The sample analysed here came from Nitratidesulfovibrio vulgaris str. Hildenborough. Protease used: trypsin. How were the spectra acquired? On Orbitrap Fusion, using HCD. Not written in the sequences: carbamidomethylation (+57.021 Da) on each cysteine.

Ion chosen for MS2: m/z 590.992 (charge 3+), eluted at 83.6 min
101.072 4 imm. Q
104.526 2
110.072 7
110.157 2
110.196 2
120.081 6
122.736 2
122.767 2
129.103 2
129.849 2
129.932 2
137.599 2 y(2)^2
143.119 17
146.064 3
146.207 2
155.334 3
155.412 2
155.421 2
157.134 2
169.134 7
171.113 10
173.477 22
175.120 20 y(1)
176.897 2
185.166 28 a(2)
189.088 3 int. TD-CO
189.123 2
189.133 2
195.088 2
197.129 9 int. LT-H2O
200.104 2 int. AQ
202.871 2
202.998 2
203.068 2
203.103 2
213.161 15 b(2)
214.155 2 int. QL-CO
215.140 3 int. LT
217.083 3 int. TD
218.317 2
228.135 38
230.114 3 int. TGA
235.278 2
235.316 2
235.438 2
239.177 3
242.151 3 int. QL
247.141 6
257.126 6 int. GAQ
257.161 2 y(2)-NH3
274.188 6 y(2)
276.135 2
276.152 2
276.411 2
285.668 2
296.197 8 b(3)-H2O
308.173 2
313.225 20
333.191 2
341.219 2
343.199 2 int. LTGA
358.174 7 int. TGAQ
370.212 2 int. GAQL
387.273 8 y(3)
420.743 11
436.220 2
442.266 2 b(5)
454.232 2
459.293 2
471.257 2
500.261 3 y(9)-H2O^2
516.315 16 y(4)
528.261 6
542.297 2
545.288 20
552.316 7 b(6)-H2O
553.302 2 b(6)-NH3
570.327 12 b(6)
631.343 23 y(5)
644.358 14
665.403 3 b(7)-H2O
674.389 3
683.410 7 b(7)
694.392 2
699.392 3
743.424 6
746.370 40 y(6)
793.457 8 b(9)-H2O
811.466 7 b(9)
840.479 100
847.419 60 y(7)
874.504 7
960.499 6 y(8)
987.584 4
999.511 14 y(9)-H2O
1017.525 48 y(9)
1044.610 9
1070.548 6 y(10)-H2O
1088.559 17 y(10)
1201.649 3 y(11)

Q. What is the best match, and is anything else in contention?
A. VLTGAQLAGLTDDELVR (0.99)
Probably co-isolated: GLGLPVVPCIR/2 at m/z 590.85, with b(2) 171.113; b(3) 228.135; b(4) 341.219; y(4) 545.288; y(5) 644.358; y(6) 743.424; y(7) 840.479